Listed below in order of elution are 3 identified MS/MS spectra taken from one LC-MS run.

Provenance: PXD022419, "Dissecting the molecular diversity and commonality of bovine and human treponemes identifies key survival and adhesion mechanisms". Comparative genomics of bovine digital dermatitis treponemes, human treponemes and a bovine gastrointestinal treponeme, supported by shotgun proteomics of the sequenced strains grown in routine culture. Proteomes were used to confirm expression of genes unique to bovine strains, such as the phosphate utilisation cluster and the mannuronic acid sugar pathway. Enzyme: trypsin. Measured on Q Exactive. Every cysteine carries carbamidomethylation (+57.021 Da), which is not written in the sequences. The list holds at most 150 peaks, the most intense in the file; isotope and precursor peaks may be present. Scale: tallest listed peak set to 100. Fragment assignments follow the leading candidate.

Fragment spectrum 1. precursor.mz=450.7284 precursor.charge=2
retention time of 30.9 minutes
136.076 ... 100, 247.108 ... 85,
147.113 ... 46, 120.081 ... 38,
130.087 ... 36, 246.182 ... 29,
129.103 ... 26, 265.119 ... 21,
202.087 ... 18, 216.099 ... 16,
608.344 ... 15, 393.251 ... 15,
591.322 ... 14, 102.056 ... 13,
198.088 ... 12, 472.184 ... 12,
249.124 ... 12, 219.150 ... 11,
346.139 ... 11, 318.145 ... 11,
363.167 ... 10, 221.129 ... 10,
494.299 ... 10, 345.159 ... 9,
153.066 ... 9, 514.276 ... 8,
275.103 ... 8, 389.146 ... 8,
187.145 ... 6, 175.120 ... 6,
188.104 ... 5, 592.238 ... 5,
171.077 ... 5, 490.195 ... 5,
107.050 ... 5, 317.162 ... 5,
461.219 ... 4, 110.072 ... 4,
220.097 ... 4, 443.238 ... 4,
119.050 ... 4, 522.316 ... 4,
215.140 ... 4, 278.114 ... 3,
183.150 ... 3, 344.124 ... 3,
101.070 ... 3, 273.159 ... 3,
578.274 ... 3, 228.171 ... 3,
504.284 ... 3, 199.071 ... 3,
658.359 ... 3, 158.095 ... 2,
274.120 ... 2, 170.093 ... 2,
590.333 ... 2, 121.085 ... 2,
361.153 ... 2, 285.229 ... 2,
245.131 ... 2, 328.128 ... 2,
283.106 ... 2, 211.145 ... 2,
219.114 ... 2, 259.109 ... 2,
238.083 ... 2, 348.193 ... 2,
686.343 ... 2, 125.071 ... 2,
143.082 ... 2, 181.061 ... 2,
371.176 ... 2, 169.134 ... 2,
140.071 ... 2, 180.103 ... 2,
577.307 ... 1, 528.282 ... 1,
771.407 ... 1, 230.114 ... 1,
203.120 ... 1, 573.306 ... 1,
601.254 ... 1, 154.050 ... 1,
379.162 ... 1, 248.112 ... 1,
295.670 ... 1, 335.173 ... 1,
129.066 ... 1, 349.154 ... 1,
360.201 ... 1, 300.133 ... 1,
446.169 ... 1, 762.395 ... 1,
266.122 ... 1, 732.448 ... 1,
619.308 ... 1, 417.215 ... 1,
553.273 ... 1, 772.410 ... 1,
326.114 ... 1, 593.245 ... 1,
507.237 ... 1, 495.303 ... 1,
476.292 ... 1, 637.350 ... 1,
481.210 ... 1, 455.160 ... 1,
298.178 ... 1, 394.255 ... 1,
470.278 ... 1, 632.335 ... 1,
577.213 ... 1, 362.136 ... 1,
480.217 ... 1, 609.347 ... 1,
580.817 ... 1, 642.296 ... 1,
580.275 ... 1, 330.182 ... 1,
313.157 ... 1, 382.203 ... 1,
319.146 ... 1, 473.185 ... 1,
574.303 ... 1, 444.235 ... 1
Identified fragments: y1 147.11, y2 246.18, y3 393.25, y4 494.30, y5 608.34, y6 771.41, y1-H2O 129.10, y1-NH3 130.09, y2-H2O 228.17, y4-H2O 476.29, y5-H2O 590.33, y5-H2O++ 295.67, b2-H2O 275.10, b3-H2O 389.15, b4-H2O 490.20, a1 102.06, a2 265.12, a3 379.16, int NT-CO 188.10, int NT-H2O 198.09, int NT 216.10, int TF-CO 221.13, int TF 249.12, int YN 278.11, int TFV-H2O 330.18, int NTF-H2O 345.16, int TFV 348.19, int NTF 363.17, Imm-F 120.08, Imm-Y 136.08, Imm-F isotope 121.09, a2 isotope 266.12, y3 isotope 394.26, y4 isotope 495.30, y5 isotope 609.35, y6 isotope 772.41
Candidate sequences:
1. EYNTFVK [confident]
Share of listed intensity explained: 58%

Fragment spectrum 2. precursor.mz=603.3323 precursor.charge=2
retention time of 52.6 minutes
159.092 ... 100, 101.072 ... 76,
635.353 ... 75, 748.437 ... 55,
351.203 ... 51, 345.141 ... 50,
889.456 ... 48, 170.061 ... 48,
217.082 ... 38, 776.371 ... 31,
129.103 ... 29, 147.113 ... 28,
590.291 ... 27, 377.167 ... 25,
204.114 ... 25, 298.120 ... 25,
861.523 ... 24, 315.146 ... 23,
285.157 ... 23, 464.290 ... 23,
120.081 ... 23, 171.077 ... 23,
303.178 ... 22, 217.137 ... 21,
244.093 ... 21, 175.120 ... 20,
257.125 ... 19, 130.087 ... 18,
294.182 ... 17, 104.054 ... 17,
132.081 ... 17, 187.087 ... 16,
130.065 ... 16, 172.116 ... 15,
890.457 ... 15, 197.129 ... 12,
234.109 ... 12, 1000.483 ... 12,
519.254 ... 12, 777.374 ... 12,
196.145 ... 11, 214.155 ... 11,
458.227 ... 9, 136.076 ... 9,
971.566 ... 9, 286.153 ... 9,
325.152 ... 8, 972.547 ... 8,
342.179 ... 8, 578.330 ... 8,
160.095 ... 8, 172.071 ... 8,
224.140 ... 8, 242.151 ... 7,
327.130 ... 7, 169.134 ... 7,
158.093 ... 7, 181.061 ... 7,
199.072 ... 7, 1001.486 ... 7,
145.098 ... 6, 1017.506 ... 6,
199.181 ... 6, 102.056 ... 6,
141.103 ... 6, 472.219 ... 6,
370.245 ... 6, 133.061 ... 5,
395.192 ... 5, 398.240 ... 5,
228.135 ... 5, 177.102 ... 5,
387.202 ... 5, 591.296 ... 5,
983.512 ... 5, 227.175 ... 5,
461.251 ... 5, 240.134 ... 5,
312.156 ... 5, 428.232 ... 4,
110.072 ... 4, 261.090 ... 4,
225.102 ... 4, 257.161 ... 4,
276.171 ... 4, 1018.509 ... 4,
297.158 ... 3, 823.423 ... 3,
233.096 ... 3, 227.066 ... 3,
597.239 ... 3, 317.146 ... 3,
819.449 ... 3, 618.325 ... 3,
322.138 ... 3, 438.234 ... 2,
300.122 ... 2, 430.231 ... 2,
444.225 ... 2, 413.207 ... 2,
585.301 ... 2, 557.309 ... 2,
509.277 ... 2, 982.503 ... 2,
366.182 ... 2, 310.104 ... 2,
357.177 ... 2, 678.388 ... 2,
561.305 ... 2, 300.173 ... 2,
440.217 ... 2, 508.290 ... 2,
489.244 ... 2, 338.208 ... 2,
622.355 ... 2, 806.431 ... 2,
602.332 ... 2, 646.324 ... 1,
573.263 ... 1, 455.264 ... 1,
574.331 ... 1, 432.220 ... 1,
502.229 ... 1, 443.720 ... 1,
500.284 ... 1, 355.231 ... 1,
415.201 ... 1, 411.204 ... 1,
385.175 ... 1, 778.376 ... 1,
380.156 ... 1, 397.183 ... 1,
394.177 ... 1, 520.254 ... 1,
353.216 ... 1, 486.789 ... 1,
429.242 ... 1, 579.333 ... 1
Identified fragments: y1 147.11, y2 294.18, y3 351.20, y4 464.29, y5 578.33, y6 635.35, y7 748.44, y8 861.52, b2 217.08, b3 345.14, b4 458.23, y1-H2O 129.10, y1-NH3 130.09, y2-H2O 276.17, y5-NH3 561.31, y6-NH3 618.33, y9-NH3 972.55, b2-H2O 199.07, b3-H2O 327.13, b4-H2O 440.22, a3 317.15, a4 430.23, int IGN 285.16, int GNIG 342.18, int DQL 357.18, int LIGN 398.24, Imm-Q 101.07, Imm-F 120.08, y5 isotope 579.33
Candidate sequences:
1. TDQLIGNIGFK [confident]
Share of listed intensity explained: 39%
Probable second peptide in the scan: WQLWASEQR [z=2] - y1 175.12, y2 303.18, b2 315.15, b3 428.23, y3 432.22, y4 519.25, y5 590.29, y6 776.37, y7 889.46

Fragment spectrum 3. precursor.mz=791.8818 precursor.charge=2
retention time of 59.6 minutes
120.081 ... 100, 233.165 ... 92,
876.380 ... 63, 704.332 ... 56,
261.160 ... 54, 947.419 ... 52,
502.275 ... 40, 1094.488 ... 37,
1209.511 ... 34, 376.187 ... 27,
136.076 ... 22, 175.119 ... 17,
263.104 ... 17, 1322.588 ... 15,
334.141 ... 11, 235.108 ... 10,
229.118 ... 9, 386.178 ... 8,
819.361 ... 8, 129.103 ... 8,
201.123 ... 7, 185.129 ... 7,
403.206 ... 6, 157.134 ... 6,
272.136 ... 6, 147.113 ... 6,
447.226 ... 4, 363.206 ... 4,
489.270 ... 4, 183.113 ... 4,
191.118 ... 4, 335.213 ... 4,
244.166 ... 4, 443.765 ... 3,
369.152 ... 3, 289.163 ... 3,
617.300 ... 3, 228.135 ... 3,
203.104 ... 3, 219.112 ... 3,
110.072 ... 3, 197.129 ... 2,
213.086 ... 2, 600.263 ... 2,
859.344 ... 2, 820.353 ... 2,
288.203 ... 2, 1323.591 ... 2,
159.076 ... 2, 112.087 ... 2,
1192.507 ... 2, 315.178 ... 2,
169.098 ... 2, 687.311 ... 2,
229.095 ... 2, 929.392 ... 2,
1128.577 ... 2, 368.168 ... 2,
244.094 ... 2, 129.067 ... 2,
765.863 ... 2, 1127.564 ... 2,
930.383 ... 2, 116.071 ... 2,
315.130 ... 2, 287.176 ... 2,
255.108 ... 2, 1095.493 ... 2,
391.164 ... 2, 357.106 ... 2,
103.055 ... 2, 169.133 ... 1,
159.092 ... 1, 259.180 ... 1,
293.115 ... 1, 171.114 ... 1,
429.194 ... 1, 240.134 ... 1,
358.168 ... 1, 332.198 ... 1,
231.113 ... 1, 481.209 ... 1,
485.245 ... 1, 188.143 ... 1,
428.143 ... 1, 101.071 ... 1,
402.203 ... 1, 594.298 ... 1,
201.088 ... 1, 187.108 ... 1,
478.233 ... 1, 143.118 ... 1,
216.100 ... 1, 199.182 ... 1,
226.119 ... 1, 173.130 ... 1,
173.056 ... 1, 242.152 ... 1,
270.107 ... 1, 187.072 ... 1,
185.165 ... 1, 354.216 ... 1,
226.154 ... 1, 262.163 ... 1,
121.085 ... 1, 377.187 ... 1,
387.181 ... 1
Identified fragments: y1 175.12, y2 289.16, y3 403.21, y4 502.28, y5 617.30, y6 704.33, y7 819.36, y8 876.38, y9 947.42, y10 1094.49, y11 1209.51, y12 1322.59, b2 261.16, b4 489.27, y2-NH3 272.14, y3-NH3 386.18, y4-NH3 485.25, y6-NH3 687.31, y9-NH3 930.38, a2 233.17, int AG-CO 101.07, int AG 129.07, int GD 173.06, int FA-CO 191.12, int ID-CO 201.12, int FA 219.11, int NN 229.10, int ID 229.12, int DF-CO 235.11, int AGD 244.09, int DF 263.10, int DFA 334.14, int FID 376.19, int DFAG 391.16, int IDFA 447.23, Imm-R-NH3 112.09, Imm-F 120.08, Imm-F isotope 121.09, b2 isotope 262.16, int FID isotope 377.19, y3-NH3 isotope 387.18, y10 isotope 1095.49, y12 isotope 1323.59
Candidate sequences:
1. LFIDFAGDSDVNNR [confident]
Share of listed intensity explained: 82%